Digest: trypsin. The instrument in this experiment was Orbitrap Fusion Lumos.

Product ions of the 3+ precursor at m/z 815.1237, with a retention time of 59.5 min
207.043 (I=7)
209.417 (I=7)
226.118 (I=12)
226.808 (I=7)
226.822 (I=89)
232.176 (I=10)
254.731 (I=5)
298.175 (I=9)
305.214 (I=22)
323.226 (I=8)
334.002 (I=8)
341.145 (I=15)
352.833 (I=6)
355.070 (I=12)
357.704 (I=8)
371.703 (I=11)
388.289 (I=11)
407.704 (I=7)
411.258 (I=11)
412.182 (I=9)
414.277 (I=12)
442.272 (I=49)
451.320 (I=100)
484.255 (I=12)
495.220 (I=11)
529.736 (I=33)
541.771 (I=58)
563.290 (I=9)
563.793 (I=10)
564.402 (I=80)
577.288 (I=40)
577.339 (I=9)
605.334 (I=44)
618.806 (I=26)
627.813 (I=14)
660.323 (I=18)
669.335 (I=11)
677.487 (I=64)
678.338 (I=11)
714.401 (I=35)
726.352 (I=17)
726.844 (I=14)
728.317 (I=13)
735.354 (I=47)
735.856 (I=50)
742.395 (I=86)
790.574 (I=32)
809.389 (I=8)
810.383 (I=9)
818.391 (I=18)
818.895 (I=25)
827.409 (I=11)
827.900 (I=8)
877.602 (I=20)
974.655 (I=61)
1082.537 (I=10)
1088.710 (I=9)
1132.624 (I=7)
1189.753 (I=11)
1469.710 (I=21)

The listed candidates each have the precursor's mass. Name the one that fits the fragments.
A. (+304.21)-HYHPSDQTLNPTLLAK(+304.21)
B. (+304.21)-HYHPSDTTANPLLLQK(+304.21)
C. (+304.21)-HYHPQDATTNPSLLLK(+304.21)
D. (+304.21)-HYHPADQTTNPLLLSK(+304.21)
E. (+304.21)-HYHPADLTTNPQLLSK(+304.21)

C, (+304.21)-HYHPQDATTNPSLLLK(+304.21).

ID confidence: very high, 99%
Peak assignments: y1 at 451.320, b3 at 742.395, y2 at 564.402, y3 at 677.487, y6 at 974.655, b6^2 at 541.771, b10^2 M+1 at 735.856, b1 at 442.272, b10^2 at 735.354, b2 at 605.334, b7^2 at 577.288, a3 at 714.401, y4 at 790.574, b8-H2O^2 at 618.806, b12-NH3^2 at 818.895, tag ion at 305.214, b10 at 1469.710, y5 at 877.602, b12-H2O^2 at 818.391, b10-H2O^2 at 726.352, PQD internal at 341.145, b8^2 at 627.813, b10-NH3^2 at 726.844, a1 at 414.277, PQ internal at 226.118, b5^2 at 484.255, b9^2 at 678.338, b3^2 at 371.703, PSLL internal at 411.258, y8 at 1189.753, b9-H2O^2 at 669.335, b12^2 at 827.409, b6 at 1082.537, a2 at 577.339, PQDA internal at 412.182, y7 at 1088.710, PSL internal at 298.175